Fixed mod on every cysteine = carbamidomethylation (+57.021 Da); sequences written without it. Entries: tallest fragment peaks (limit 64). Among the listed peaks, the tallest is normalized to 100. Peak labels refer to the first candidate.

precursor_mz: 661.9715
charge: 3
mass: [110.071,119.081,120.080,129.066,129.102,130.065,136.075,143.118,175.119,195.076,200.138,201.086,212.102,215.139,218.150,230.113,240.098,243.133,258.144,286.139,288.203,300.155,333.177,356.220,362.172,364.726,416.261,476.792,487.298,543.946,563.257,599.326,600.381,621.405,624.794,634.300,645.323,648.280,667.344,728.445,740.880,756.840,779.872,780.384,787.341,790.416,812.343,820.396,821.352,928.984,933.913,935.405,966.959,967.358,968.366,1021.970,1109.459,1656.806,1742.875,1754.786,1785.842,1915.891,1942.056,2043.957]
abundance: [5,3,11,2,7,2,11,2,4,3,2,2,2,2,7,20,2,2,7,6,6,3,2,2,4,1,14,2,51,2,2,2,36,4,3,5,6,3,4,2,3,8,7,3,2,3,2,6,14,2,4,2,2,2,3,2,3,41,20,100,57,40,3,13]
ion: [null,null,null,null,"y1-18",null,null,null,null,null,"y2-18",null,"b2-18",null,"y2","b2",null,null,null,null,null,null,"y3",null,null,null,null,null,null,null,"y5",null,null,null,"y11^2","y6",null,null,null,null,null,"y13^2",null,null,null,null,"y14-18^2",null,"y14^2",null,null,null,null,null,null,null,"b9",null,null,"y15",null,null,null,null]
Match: TQLEELEDELQATEDAK plus a sodium ion in place of a proton (+21.982 Da), site not determined
How sure: 90%
Not ruled out: none

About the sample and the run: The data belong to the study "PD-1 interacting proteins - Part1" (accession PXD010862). The sample was taken from Mus musculus. The sample: material: CD4+ effector T cells; extract: Strep-Tactin affinity purification of PD-1 complexes. Digestion: trypsin. Data were collected on Orbitrap Fusion Lumos. The peak lists were processed by MaxQuant, which moves fragments of known charge to their 1+ m/z.